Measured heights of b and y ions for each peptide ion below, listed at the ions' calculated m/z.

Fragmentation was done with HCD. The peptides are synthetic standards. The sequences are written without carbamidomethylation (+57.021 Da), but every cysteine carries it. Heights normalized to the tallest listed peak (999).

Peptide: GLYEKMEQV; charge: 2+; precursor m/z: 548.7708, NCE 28
118.086|286 "y1+"
171.113|472 "b2+"
246.145|137 "y2+"
334.176|134 "b3+"
426.202|44 "b7++"
463.219|108 "b4+"
463.718|180 "y7++"
506.228|52 "y4+"
591.314|77 "b5+"
634.323|394 "y5+"
722.354|160 "b6+"
763.365|545 "y6+"
851.397|431 "b7+"
926.429|999 "y7+"
979.455|273 "b8+"

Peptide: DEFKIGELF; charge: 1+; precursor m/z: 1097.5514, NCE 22
245.077|44 "b2+"
392.145|98 "b3+"
520.240|163 "b4+"
578.318|79 "y5+"
633.324|640 "b5+"
690.346|124 "b6+"
706.413|105 "y6+"
819.388|507 "b7+"
853.482|210 "y7+"
932.472|999 "b8+"
982.524|100 "y8+"

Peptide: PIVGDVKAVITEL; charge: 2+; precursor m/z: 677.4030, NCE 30
132.102|85 "y1+"
211.144|999 "b2+"
261.145|98 "y2+"
310.213|235 "b3+"
362.192|175 "y3+"
367.234|50 "b4+"
390.734|32 "b8++"
440.269|60 "b9++"
475.276|37 "y4+"
482.261|170 "b5+"
496.811|36 "b10++"
547.334|69 "b11++"
574.345|6 "y5+"
581.329|145 "b6+"
611.856|114 "b12++"
709.424|71 "b7+"
773.477|63 "y7+"
780.461|118 "b8+"
872.545|98 "y8+"
879.530|249 "b9+"
987.572|31 "y9+"
992.614|269 "b10+"
1044.594|206 "y10+"
1093.662|100 "b11+"
1143.662|401 "y11+"
1222.704|37 "b12+"
1256.746|51 "y12+"

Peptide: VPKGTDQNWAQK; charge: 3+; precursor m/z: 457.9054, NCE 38
147.113|999 "y1+"
197.128|113 "b2+"
242.150|113 "b5++"
275.171|373 "y2+"
346.208|964 "y3+"
532.288|550 "y4+"
588.294|145 "y10++"
598.320|99 "b6+"
646.331|367 "y5+"
840.421|117 "b8+"
1047.485|346 "y9+"

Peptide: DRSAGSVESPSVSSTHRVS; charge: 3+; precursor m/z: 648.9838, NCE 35
106.050|30 "y1+"
205.118|15 "y2+"
249.643|63 "y4++"
287.633|27 "b6++"
300.167|58 "y5++"
337.167|45 "b7++"
343.683|60 "y6++"
359.167|10 "b3+"
361.219|135 "y3+"
387.199|153 "y7++"
401.688|90 "b8++"
430.204|33 "b4+"
436.733|82 "y8++"
445.204|96 "b9++"
480.249|51 "y9++"
487.226|46 "b5+"
493.731|30 "b10++"
498.278|215 "y4+"
528.775|444 "y10++"
537.247|26 "b11++"
572.291|128 "y11++"
574.258|454 "b6+"
586.781|8 "b12++"
599.326|203 "y5+"
630.297|11 "b13++"
673.326|546 "b7+"
686.347|394 "y13++"
686.358|394 "y6+"
724.337|9 "b15++"
758.374|20 "y15++"
773.390|999 "y7+"
802.369|685 "b8+"
837.408|18 "y17++"
872.458|271 "y8+"
889.401|531 "b9+"
959.490|305 "y9+"
1056.543|315 "y10+"
1073.486|112 "b11+"
1143.575|67 "y11+"
1172.554|15 "b12+"
1272.618|19 "y12+"

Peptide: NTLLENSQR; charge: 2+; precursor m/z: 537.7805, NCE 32
175.119|66 "y1+"
216.098|395 "b2+"
303.178|27 "y2+"
329.182|169 "b3+"
373.693|17 "y6++"
390.210|67 "y3+"
430.235|14 "y7++"
442.266|16 "b4+"
480.759|3 "y8++"
504.252|259 "y4+"
571.309|3 "b5+"
633.295|665 "y5+"
746.379|999 "y6+"
859.463|587 "y7+"
960.511|18 "y8+"

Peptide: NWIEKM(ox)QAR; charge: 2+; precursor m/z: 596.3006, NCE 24
175.119|102 "y1+"
246.156|27 "y2+"
301.130|822 "b2+"
325.176|16 "y5++"
374.215|75 "y3+"
414.214|417 "b3+"
446.239|405 "y7++"
521.250|233 "y4+"
539.279|429 "y8++"
543.256|147 "b4+"
649.345|340 "y5+"
778.388|892 "y6+"
891.472|999 "y7+"
1017.482|19 "b8+"

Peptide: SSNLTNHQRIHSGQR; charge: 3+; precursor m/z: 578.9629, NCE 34
175.071|176 "b2+"
175.119|115 "y1+"
289.114|116 "b3+"
447.231|118 "y4+"
491.270|174 "y8++"
559.800|265 "y9++"
584.290|125 "y5+"
616.821|419 "y10++"
667.345|999 "y11++"
723.887|400 "y12++"
780.909|415 "y13++"
824.425|133 "y14++"
1560.810|79 "y13+"

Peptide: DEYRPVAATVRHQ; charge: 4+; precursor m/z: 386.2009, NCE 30
147.076|989 "y1+"
245.077|298 "b2+"
270.156|59 "y4++"
284.135|172 "y2+"
320.680|394 "y5++"
326.854|150 "y9+++"
356.198|506 "y6++"
378.888|260 "y10+++"
391.717|495 "y7++"
433.242|775 "y11+++"
440.236|460 "y3+"
441.251|210 "y8++"
476.257|152 "y12+++"
489.778|151 "y9++"
539.305|711 "y4+"
640.353|999 "y5+"
698.360|99 "b12++"
711.390|520 "y6+"
782.427|417 "y7+"